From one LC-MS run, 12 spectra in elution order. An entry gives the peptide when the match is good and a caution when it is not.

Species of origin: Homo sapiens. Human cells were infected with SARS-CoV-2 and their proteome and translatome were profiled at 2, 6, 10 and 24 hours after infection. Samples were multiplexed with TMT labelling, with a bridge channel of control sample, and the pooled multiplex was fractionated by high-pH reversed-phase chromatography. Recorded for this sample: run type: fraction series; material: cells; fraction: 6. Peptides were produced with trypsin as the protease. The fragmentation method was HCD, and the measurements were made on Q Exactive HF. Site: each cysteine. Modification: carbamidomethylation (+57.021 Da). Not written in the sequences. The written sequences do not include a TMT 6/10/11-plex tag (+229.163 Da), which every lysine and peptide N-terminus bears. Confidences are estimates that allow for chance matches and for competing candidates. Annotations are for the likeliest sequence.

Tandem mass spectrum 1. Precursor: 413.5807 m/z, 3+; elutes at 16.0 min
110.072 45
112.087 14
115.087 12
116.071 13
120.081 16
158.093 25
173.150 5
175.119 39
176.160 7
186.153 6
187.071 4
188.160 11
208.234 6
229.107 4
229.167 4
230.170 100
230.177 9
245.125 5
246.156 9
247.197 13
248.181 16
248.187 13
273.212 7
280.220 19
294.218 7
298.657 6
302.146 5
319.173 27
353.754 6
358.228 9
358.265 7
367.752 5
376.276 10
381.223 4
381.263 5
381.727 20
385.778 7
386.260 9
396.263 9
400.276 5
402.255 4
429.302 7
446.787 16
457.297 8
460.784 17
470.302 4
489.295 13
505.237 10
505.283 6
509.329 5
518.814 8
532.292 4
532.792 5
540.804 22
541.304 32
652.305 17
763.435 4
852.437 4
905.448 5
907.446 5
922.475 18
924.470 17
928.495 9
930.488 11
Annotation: 112.087 Imm-R-17, 120.081 Imm-F, 158.093 y1-17, 175.119 y1, 230.170 whole tag, 245.125 y2-17, 294.218 b1^2, 302.146 y3-17, 319.173 y3, 367.752 b2^2, 396.263 b3^2, 460.784 b4^2, 489.295 b5^2, 505.237 y5, 652.305 y6
Sequences that fit:
1) KFGQ[+0.9840]GSR (confidence 99%)
Elemental formula: C49[13C]8H93N13[15N]2O15
Species: Homo sapiens
Precursor neutral mass: 1237.720 Da

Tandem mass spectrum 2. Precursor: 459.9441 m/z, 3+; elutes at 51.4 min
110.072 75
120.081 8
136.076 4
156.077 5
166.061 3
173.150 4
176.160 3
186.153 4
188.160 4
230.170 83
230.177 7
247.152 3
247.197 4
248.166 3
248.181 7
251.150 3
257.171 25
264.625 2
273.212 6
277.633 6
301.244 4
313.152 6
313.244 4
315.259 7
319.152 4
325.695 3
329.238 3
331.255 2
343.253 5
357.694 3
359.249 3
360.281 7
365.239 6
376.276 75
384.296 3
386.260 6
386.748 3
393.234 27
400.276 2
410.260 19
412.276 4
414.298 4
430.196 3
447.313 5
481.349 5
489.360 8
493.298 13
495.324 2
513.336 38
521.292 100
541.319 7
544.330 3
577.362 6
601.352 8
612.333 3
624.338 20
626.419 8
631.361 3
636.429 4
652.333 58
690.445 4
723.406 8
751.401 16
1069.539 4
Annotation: 110.072 Imm-H, 136.076 Imm-Y, 230.170 whole tag, 251.150 int(IH), 257.171 y2^2, 359.249 y1-17, 365.239 a1, 376.276 y1, 393.234 b1, 493.298 a2, 495.324 y2-18, 513.336 y2, 521.292 b2, 624.338 a3, 626.419 y3, 652.333 b3, 723.406 a4, 751.401 b4
Sequences that fit:
1) YQMVIHK as its M+1 isotope (confidence 99%)
Elemental formula: C58[13C]8H107N13[15N]2O14S
Species: Homo sapiens
Precursor neutral mass: 1376.810 Da (M+1 peak)

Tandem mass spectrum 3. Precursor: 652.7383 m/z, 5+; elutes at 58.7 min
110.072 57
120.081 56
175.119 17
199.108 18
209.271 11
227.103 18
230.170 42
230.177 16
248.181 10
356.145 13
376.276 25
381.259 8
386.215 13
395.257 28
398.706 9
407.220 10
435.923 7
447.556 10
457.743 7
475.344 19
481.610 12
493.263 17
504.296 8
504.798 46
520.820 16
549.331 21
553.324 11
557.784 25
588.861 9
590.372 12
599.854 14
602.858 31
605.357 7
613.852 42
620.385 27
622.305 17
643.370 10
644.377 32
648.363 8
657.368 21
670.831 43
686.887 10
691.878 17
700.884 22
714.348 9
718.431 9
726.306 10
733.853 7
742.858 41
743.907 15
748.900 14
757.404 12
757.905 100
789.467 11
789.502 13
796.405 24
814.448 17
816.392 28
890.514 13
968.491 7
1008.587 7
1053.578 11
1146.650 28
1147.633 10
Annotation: 120.081 Imm-F, 175.119 y1, 199.108 int(TP), 227.103 int(PE), 230.170 whole tag, 356.145 int(PEE), 386.215 y3, 395.257 b3^2, 398.706 y7-17^2, 407.220 y7^2, 447.556 y12^3, 457.743 y8^2, 493.263 y9^2, 520.820 b6^2, 549.331 b7^2, 557.784 y10^2, 613.852 b8^2, 622.305 y11^2, 648.363 b9-18^2, 657.368 b9^2, 670.831 y12^2, 691.878 b10-18^2, 700.884 b10^2, 714.348 y13^2, 733.853 y14-18^2, 742.858 y14^2, 748.900 b11-18^2, 757.905 b11^2, 789.502 b3, 796.405 y7-17, 814.448 b12^2, 816.392 y15^2, 968.491 y9-17
Sequences that fit:
1) AMKPPGGESSNLFGSPEEATPSSRPNR as its M+1 isotope (confidence 99%)
Elemental formula: C133[13C]8H226N38[15N]2O46S
Species: Homo sapiens
Precursor neutral mass: 3258.655 Da (M+1 peak)

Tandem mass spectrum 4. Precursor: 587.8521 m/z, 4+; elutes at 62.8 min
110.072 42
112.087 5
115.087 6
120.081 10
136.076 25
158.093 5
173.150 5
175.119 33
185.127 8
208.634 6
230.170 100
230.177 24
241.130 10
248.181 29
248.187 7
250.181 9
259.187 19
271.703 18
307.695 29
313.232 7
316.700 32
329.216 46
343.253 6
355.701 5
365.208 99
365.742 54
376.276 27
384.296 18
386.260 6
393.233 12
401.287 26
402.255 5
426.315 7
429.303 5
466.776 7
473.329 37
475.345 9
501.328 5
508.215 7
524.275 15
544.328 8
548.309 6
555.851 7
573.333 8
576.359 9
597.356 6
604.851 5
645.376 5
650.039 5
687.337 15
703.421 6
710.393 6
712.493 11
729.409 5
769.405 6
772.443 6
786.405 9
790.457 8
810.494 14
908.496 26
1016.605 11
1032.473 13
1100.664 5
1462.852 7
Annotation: 110.072 Imm-H, 112.087 Imm-R-17, 158.093 y1-17, 175.119 y1, 230.170 whole tag, 250.181 b2^2, 307.695 b3^2, 343.253 b1, 355.701 y6^2, 365.208 b4^2, 401.287 y3, 508.215 int(PTHGD), 573.333 y5, 597.356 b3-17, 650.039 b14^3, 710.393 y6, 729.409 b4, 769.405 b5-17, 810.494 y13^2, 908.496 y8
Sequences that fit:
1) LRDN[+0.9840]GLLAKPTHGDIIR (confidence 99%)
Elemental formula: C98[13C]8H180N28[15N]2O29
Species: Homo sapiens
Precursor neutral mass: 2347.379 Da

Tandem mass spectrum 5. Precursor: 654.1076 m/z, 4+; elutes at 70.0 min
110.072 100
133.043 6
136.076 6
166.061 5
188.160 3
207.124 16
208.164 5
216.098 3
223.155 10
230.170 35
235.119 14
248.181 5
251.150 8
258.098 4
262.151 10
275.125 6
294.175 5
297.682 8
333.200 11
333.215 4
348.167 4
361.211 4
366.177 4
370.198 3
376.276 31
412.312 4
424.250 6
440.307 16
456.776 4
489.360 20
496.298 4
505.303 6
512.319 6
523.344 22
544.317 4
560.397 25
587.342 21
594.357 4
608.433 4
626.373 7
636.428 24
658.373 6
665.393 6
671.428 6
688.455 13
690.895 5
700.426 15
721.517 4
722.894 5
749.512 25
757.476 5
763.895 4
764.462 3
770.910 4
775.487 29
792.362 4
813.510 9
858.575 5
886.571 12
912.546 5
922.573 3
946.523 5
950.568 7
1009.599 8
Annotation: 110.072 Imm-H, 133.043 Imm-C(cam), 207.124 int(PH-28), 216.098 int(SQ), 223.155 int(IH-28), 230.170 whole tag, 235.119 int(PH), 251.150 int(IH), 275.125 int(HH), 366.177 int(HLD), 376.276 y1, 412.312 a2, 440.307 b2, 456.776 y6^2, 489.360 y2, 496.298 y7-18^2, 505.303 y7^2, 523.344 b3-64, 544.317 b7^2, 560.397 y3, 587.342 b3, 636.428 b4-64, 658.373 b9^2, 671.428 y4-17, 688.455 y4, 700.426 b4, 722.894 b10^2, 749.512 b5-64, 757.476 y5-18, 763.895 y11^2, 775.487 y5, 813.510 b5, 886.571 b6-64, 912.546 y6, 922.573 a6, 950.568 b6, 1009.599 y7
Sequences that fit:
1) PLM[+15.9949]IIHHLDECPHSQALK (confidence 99%)
Elemental formula: C110[13C]8H191N29[15N]2O31S2
Species: Homo sapiens
Precursor neutral mass: 2612.401 Da

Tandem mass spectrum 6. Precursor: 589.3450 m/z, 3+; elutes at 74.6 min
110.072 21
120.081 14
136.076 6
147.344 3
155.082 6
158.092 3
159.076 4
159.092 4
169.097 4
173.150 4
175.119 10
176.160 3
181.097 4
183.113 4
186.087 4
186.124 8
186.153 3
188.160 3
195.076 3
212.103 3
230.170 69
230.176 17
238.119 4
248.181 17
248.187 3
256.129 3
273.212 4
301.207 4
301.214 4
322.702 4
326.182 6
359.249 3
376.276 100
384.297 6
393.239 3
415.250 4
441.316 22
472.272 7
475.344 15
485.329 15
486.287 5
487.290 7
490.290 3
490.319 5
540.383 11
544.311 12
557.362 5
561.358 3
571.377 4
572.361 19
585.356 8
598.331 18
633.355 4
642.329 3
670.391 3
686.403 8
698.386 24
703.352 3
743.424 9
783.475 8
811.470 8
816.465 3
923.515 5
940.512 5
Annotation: 158.092 y1-17, 175.119 y1, 230.170 whole tag, 326.182 y3-17, 415.250 b2, 472.272 b3, 557.362 a4, 585.356 b4, 598.331 y6, 686.403 b5, 743.424 b6, 923.515 b8-18
Sequences that fit:
1) GQGLTGPTLLPGTPAR as its M+1 isotope (confidence 85%)
Elemental formula: C75[13C]4H134N21[15N]O23
Species: Homo sapiens
Precursor neutral mass: 1765.013 Da (M+1 peak)

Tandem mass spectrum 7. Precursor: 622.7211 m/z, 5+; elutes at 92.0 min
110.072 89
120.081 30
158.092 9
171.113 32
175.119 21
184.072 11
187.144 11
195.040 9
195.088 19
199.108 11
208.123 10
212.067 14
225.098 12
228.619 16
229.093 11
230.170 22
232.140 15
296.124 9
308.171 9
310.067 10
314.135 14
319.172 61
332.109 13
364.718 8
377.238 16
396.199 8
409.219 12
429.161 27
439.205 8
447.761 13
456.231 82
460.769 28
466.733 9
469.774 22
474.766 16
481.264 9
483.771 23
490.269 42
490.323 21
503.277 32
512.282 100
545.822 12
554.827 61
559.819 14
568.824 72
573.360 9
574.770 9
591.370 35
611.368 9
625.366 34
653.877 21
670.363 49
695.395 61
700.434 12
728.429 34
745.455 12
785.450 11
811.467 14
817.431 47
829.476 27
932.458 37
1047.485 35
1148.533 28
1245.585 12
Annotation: 110.072 Imm-H, 120.081 Imm-F, 158.092 y1-17, 171.113 int(GL), 175.119 y1, 195.088 int(HG), 199.108 int(PT), 225.098 int(HS), 228.619 y4^2, 229.093 int(NN), 230.170 whole tag, 232.140 y2, 296.124 int(DPT-18), 308.171 int(HGL), 314.135 int(DPT), 319.172 y3, 332.109 int(TDD), 364.718 b4^2, 377.238 b1, 409.219 y7^2, 429.161 int(DPTD), 439.205 y4-17, 456.231 y4, 466.733 y8^2, 474.766 b6-18^2, 483.771 b6^2, 490.323 b2, 503.277 b7-18^2, 512.282 b7^2, 559.819 b8-18^2, 568.824 b8^2, 573.360 b3-18, 574.770 y10^2, 591.370 b3, 625.366 b9^2, 653.877 b10^2, 670.363 y6, 695.395 b11-18^2, 700.434 a4, 728.429 b4, 811.467 b5-18, 817.431 y7, 829.476 b5, 932.458 y8, 1047.485 y9, 1148.533 y10, 1245.585 y11
Sequences that fit:
1) FLTHTHGLLGTLNNDPTDDFTLHSGR as its M+1 isotope (confidence 98%)
Elemental formula: C134[13C]4H211N38[15N]O43
Species: Homo sapiens
Precursor neutral mass: 3108.569 Da (M+1 peak)

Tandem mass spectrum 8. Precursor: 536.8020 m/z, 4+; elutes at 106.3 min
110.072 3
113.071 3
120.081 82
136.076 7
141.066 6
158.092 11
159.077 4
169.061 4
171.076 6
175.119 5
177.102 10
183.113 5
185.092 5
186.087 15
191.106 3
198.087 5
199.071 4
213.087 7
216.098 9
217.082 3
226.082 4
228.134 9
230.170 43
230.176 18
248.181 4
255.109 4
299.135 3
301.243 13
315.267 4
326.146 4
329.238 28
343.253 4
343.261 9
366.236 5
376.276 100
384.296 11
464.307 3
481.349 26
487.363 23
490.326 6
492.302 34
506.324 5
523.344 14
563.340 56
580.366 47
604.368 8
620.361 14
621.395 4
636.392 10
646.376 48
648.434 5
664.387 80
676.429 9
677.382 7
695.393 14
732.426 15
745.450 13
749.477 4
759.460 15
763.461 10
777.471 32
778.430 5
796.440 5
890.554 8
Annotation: 120.081 Imm-F, 136.076 Imm-Y, 141.066 int(GT-18), 158.092 int(NA-28), 159.077 int(GT), 186.087 int(NA), 198.087 int(TN-18), 199.071 int(TD-18), 216.098 int(TN), 217.082 int(TD), 228.134 int(LN), 230.170 whole tag, 301.243 a1, 329.238 b1, 376.276 y1, 464.307 a2, 492.302 b2, 523.344 y2, 563.340 b3, 580.366 y3, 636.392 a4, 646.376 b4-18, 664.387 b4, 677.382 y4-18, 695.393 y4, 749.477 a5, 759.460 b5-18, 777.471 b5, 778.430 y5-18, 796.440 y5, 890.554 b6
Sequences that fit:
1) VYATILNAGTNTDGFK as its M+1 isotope (confidence 99%)
Elemental formula: C91[13C]8H157N21[15N]2O29
Species: Homo sapiens
Precursor neutral mass: 2143.179 Da (M+1 peak)

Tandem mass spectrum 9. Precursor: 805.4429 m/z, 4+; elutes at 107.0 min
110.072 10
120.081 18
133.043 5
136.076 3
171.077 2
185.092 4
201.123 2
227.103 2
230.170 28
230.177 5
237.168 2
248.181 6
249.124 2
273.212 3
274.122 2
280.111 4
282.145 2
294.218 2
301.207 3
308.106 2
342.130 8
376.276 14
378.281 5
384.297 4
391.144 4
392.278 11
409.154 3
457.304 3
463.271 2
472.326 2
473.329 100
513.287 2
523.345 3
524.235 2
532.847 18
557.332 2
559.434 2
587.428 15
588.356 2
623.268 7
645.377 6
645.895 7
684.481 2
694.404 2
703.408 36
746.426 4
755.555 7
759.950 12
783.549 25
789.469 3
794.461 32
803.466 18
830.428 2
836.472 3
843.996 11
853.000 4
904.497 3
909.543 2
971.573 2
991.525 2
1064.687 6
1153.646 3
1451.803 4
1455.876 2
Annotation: 120.081 Imm-F, 133.043 Imm-C(cam), 185.092 int(PS), 201.123 int(LS), 227.103 int(PE), 230.170 whole tag, 237.168 y2^2, 249.124 int(FT), 274.122 int(IC), 280.111 int(CF-28), 282.145 int(PPS), 294.218 b1^2, 308.106 int(CF), 342.130 int(PED), 376.276 y1, 391.144 int(CFT-18), 392.278 b3^2, 409.154 int(CFT), 473.329 y2, 532.847 b6^2, 559.434 a1, 587.428 b1, 588.356 y3, 623.268 int(PPSPED), 645.377 y4, 645.895 b8^2, 684.481 b2, 694.404 b9-18^2, 703.408 b9^2, 746.426 y5, 755.555 a3, 759.950 b10^2, 783.549 b3, 794.461 b11-18^2, 803.466 b11^2, 843.996 b12-18^2, 853.000 b12^2, 904.497 y7, 909.543 b13^2, 991.525 y8, 1064.687 b6
Sequences that fit:
1) KPVPPSPEDLSVICFTSGTTGDPK as its M+2 isotope (confidence 99%)
Elemental formula: C135[13C]12H237N30[15N]3O44S
Species: Homo sapiens
Precursor neutral mass: 3217.742 Da (M+2 peak)

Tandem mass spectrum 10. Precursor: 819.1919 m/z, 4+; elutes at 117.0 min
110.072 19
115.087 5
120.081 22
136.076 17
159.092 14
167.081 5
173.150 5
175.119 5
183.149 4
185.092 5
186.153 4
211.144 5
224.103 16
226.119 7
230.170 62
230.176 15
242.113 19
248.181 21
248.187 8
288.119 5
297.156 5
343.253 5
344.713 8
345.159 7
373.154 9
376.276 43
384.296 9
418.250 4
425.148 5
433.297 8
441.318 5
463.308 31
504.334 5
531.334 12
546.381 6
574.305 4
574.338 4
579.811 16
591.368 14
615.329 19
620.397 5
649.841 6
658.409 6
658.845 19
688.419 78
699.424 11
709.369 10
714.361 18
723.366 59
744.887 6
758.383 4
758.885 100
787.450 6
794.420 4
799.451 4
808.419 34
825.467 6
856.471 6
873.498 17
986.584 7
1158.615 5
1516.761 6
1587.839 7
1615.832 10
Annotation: 167.081 int(PS-18), 185.092 int(PS), 224.103 int(PSG-18), 226.119 int(QP), 230.170 whole tag, 242.113 int(PSG), 288.119 int(EAS), 343.253 b1, 344.713 y4^2, 373.154 int(PSGM), 376.276 y1, 463.308 y2, 574.338 y3-17, 579.811 b8^2, 591.368 y3, 615.329 b9^2, 649.841 b10-18^2, 658.845 b10^2, 688.419 y4, 714.361 b11-18^2, 723.366 b11^2, 758.885 b12^2, 799.451 y5-17, 808.419 b13^2, 856.471 y6-17, 873.498 y6, 986.584 y7, 1158.615 b8, 1516.761 b12, 1587.839 a13, 1615.832 b13
Sequences that fit:
1) IRAEAMQEASEAVPSGMLSVLGQPQSK as its M+1 isotope (confidence 99%)
Elemental formula: C134[13C]8H240N36[15N]2O45S2
Species: Homo sapiens
Precursor neutral mass: 3272.738 Da (M+1 peak)

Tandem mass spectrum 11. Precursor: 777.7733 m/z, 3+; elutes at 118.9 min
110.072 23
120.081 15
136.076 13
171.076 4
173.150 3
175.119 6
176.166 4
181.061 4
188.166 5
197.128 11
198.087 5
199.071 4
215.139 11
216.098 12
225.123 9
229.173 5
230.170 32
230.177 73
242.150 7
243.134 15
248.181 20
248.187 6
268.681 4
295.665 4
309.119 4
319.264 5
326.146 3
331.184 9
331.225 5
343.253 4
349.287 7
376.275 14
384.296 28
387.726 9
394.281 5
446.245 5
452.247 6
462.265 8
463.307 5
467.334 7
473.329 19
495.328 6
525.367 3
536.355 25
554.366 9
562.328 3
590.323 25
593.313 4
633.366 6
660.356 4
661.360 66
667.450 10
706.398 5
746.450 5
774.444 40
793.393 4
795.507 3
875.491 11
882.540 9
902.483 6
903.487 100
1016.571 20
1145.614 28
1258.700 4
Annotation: nothing assigned
Sequences that fit: none found
Precursor neutral mass: 2330.298 Da

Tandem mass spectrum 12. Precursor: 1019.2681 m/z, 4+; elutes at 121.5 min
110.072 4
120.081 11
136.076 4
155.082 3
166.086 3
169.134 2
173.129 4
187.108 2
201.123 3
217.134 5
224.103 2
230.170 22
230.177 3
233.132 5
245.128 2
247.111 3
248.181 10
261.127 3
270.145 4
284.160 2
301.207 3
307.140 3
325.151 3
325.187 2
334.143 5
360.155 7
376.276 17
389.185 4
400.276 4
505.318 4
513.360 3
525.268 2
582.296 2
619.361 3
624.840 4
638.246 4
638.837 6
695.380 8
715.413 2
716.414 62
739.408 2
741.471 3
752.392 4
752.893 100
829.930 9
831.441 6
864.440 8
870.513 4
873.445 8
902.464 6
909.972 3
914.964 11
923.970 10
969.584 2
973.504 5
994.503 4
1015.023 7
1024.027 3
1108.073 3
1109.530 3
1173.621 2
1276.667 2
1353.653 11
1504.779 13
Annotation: 120.081 Imm-F, 136.076 Imm-Y, 155.082 int(PG), 173.129 int(TV-28), 187.108 int(VS), 201.123 int(TV), 217.134 int(PF-28), 230.170 whole tag, 233.132 int(M[+15.9949]L-28), 245.128 int(PF), 247.111 int(VM[+15.9949]), 261.127 int(M[+15.9949]L), 334.143 int(SVM[+15.9949]), 360.155 int(PFD), 376.276 y1, 389.185 int(M[+15.9949]LQ), 505.318 y2, 525.268 a2, 582.296 b8^2, 619.361 y3, 638.246 int(PFDYD), 638.837 b9^2, 695.380 b10^2, 716.414 y4, 752.893 b11^2, 829.930 b13^2, 831.441 y5, 864.440 b14-18^2, 873.445 b14^2, 914.964 b15-18^2, 923.970 b15^2, 973.504 b16^2, 994.503 y6, 1015.023 b17-18^2, 1024.027 b17^2, 1108.073 b19-18^2, 1109.530 y7, 1276.667 b9, 1353.653 y9, 1504.779 b11
Sequences that fit:
1) YCVRPNSGIIDPGSTVTVSVM[+15.9949]LQPFDYDPNEK as its M+1 isotope (confidence 98%)
Elemental formula: C174[13C]8H284N42[15N]2O57S2
Species: Homo sapiens
Precursor neutral mass: 4073.043 Da (M+1 peak)